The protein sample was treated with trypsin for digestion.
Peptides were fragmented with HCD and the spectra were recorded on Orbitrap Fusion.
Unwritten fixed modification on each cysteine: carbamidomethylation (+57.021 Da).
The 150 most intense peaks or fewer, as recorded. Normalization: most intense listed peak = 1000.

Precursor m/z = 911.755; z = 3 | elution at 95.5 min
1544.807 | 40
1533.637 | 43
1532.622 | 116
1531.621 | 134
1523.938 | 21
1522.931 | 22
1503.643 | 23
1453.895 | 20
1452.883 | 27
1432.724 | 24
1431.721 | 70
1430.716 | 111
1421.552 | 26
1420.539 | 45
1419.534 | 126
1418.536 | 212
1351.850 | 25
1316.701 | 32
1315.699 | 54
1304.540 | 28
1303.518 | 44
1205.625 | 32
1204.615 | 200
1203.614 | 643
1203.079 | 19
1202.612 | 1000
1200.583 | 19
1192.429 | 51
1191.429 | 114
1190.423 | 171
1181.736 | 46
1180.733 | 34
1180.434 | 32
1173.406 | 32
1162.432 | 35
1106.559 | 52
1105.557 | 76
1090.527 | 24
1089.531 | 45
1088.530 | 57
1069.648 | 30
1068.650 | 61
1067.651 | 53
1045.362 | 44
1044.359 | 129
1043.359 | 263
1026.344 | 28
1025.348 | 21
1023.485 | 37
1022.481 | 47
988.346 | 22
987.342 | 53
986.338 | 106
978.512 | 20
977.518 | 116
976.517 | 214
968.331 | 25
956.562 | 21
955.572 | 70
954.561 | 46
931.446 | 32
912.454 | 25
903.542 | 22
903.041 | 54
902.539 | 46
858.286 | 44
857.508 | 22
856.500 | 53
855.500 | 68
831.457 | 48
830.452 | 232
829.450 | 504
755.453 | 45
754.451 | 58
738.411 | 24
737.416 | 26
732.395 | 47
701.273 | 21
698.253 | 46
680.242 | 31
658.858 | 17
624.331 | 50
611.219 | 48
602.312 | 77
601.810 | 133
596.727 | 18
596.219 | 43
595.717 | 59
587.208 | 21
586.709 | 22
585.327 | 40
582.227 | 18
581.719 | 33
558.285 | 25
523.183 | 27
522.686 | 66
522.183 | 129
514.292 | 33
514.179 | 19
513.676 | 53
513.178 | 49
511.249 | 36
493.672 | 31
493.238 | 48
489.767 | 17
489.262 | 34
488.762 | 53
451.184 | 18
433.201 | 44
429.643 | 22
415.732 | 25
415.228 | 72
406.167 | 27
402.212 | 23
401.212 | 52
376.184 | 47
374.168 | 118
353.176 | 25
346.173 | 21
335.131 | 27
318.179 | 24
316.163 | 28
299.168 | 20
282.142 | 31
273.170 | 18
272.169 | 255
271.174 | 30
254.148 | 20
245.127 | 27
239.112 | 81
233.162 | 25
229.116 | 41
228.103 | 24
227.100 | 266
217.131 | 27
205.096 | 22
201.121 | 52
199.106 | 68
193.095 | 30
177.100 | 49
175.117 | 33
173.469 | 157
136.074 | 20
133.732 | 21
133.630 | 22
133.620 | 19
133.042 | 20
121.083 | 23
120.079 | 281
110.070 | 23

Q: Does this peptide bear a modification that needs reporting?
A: No, none to report.

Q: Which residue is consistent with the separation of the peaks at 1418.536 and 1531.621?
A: Delta = 113.085; match: leucine or isoleucine (L/I) (residue mass 113.084).

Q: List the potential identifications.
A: HTPDCSCQGFIDLPEFPFALEPR
Estimated confidence: 99%

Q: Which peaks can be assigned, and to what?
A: H immonium (110.070); F immonium (120.079); F immonium iso1 (121.083); C(cam) immonium (133.042); y1 (175.117); int. GF-28 (177.100); int. TP (199.106); int. ID-28 (201.121); int. GF (205.096); int. FP-28 (217.131); int. PE (227.100); int. PE iso1 (228.103); int. ID (229.116); b2 (239.112); int. FP (245.127); y2 (272.169); y2 iso1 (273.170); int. PFA (316.163); int. GFI (318.179); int. PEF (374.168); int. FID (376.184); y3 (401.212); y3 iso1 (402.212); y7^2 (415.228); y7^2 iso1 (415.732); b7^2 (429.643); y8^2 (488.762); y8^2 iso1 (489.262); y8^2 iso2 (489.767); b8^2 (493.672); b9-18^2 (513.178); b9-18^2 iso1 (513.676); b9-18^2 iso2 (514.179); y4 (514.292); b9^2 (522.183); b9^2 iso1 (522.686); b9^2 iso2 (523.183); int. PFALE (558.285); y5 (585.327); b10-18^2 (586.709); b10-18^2 iso1 (587.208); b10^2 (595.717); b10^2 iso1 (596.219); y10^2 (601.810); y10^2 iso1 (602.312); b5 (611.219); b6-18 (680.242); b6 (698.253); y6 (732.395); y7 (829.450); y7 iso1 (830.452); y7 iso2 (831.457); b7 (858.286); b8-18 (968.331); y8 (976.517); y8 iso1 (977.518); b8 (986.338); b8 iso1 (987.342); b8 iso2 (988.346); b9-18 (1025.348); b9 (1043.359); b9 iso1 (1044.359); b9 iso2 (1045.362); y9-17 (1088.530); y9-17 iso1 (1089.531); y9-17 iso2 (1090.527); y9 (1105.557); y9 iso1 (1106.559); a10 (1162.432); b10-17 (1173.406); b10 (1190.423); b10 iso1 (1191.429); b10 iso2 (1192.429); y10 (1202.612); y10 iso1 (1203.614); y10 iso2 (1204.615); y10 iso3 (1205.625); b11 (1303.518); y11 (1315.699); y11 iso1 (1316.701); b12 (1418.536); b12 iso1 (1419.534); b12 iso2 (1420.539); b12 iso3 (1421.552); y12 (1430.716); y12 iso1 (1431.721); y12 iso2 (1432.724); b13 (1531.621); b13 iso1 (1532.622); b13 iso2 (1533.637)

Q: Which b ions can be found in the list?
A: b2, b5, b6, b7, b8, b9, b10, b11, b12 and b13.

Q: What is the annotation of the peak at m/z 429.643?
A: At m/z 429.643 the ion is b7^2, which denotes the first 7 residues (HTPDCSC), charge 2+.